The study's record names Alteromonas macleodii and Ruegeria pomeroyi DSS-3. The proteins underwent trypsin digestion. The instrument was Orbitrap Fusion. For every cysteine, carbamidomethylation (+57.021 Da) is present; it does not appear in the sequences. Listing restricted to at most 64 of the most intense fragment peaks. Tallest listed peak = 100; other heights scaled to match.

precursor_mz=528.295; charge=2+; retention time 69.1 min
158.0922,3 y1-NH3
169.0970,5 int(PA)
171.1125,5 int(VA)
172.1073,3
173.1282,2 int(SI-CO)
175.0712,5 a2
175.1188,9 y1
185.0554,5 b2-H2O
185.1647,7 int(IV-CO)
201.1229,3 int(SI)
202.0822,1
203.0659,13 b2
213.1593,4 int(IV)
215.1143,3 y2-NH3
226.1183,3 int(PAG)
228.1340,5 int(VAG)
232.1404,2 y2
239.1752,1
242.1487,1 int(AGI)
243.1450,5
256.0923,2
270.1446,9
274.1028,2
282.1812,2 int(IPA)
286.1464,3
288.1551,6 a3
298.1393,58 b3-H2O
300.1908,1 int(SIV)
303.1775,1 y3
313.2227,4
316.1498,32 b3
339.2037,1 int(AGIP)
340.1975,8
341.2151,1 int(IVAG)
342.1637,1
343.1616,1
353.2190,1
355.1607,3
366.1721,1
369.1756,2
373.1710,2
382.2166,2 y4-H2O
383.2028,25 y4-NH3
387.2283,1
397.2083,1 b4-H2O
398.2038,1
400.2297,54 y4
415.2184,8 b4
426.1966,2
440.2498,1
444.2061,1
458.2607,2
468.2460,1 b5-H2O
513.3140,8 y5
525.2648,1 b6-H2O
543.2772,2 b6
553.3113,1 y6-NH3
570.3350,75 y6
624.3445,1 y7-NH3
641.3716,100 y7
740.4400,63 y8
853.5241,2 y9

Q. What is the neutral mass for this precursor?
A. First m/z − 1.00728, then × 2: 1054.575 Da.

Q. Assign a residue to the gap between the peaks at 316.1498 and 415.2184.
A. The difference is 99.0686, which corresponds to valine (V), residue mass 99.0684.

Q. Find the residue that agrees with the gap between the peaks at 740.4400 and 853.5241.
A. The difference is 113.0841, which corresponds to leucine or isoleucine (L/I), residue mass 113.0841.

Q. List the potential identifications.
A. DSIVAGIPAGR
How sure: 0.99
Other possibilities: n/a

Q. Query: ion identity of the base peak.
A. For m/z 641.3716, the assignment is y7: the last 7 residues (AGIPAGR), charge 1+.

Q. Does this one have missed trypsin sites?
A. No missed cleavages.